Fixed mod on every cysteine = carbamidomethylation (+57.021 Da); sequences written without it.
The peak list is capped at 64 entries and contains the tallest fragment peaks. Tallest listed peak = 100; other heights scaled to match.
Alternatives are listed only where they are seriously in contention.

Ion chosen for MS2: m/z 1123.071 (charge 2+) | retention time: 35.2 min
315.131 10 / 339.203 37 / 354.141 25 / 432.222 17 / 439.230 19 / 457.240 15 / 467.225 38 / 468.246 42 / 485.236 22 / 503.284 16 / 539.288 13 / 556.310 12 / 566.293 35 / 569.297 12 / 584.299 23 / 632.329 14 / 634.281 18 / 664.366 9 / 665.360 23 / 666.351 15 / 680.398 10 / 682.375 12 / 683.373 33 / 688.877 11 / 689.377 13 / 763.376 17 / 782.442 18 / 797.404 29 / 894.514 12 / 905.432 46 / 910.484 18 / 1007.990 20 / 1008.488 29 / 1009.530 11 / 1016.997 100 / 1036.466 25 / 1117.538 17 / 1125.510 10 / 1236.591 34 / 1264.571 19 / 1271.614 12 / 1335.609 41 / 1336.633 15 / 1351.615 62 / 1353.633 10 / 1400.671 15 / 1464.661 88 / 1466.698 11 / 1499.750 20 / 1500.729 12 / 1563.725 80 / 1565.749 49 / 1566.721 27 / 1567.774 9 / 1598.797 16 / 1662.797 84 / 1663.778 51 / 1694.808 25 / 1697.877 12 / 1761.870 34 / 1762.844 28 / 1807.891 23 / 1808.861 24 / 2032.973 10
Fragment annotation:
  432.222 y4
  634.281 y6 +SD
  905.432 y9 +GTL
  1036.466 y10 +M
  1236.591 y12 +IS
  1351.615 y13 +D
  1565.749 y15 +TL
  1694.808 y16 +E
  1807.891 y17 +L
  2032.973 y19 +PQ
  1016.997 y19(2+)
  680.398 b6
  1007.990 y19-H2O(2+)
  1008.488 y19-NH3(2+)
  339.203 int LPQ
  468.246 int PQLE
  569.297 int PQLET
  682.375 int PQLETL
Best match: VLPQLETLDISMGTLSDEGAR (0.99)
PTMs: none
Formula: C95H161N25O35S
Calculated monoisotopic mass: 2244.1308 Da
Bond coverage: 10 of 20

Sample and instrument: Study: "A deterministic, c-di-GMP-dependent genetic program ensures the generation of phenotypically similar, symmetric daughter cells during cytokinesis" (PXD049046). organism=Myxococcus xanthus. Conditions of this sample: material: cells; treatment: biotin 100 µM and cephalexin 35 µg/ml; time: 4 h; medium: 1% CTT liquid medium; extract: streptavidin enrichment of biotinylated proteins, on-bead tryptic digest. The proteins were cleaved with trypsin. Fragmentation: HCD; instrument: Orbitrap Exploris 480.